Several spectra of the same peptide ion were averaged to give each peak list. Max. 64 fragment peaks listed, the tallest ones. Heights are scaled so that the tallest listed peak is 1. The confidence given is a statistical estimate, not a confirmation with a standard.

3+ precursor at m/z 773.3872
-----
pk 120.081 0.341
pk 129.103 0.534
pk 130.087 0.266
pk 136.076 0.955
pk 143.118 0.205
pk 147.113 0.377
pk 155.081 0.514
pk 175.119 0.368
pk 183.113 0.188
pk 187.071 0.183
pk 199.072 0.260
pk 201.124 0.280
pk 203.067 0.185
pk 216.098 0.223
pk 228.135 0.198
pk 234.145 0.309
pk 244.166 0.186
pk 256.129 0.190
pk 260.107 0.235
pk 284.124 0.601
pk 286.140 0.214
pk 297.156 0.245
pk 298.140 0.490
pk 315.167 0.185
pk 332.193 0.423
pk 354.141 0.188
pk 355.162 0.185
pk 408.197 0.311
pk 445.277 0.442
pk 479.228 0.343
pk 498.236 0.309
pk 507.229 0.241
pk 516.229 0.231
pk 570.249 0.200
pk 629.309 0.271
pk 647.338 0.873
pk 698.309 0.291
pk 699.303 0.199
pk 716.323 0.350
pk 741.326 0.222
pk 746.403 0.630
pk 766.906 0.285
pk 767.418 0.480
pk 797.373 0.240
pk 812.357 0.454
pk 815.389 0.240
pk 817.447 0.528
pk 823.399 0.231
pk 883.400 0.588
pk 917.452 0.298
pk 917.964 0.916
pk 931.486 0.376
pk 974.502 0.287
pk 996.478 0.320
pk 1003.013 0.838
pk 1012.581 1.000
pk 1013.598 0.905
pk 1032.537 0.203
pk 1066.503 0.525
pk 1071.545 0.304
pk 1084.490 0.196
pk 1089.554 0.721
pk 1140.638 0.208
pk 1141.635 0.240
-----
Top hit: QSVSGEQLESALGTNAVSDLGQK (confidence 0.99)
Elemental formula: C95H160N28O39
Calculated mass: 2317.1397 Da
Source protein: Uncharacterized protein YidB (yidB, P09996)
Marked peaks: 129.103 is y1-H2O, 130.087 is y1-NH3, 147.113 is y1, 199.072 is b2-NH3, 216.098 is b2, 286.140 is int. DLG, 297.156 is b3-H2O, 298.140 is b3-NH3, 315.167 is b3, 332.193 is y3, 445.277 is y4, 570.249 is b6-H2O, 647.338 is y6, 698.309 is b7-H2O, 699.303 is b7-H2O iso1, 716.323 is b7, 746.403 is y7, 817.447 is y8, 931.486 is y9, 1032.537 is y10, 1071.545 is y11-H2O, 1089.554 is y11

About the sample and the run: Sample from Escherichia coli. Fragment ions were generated by HCD.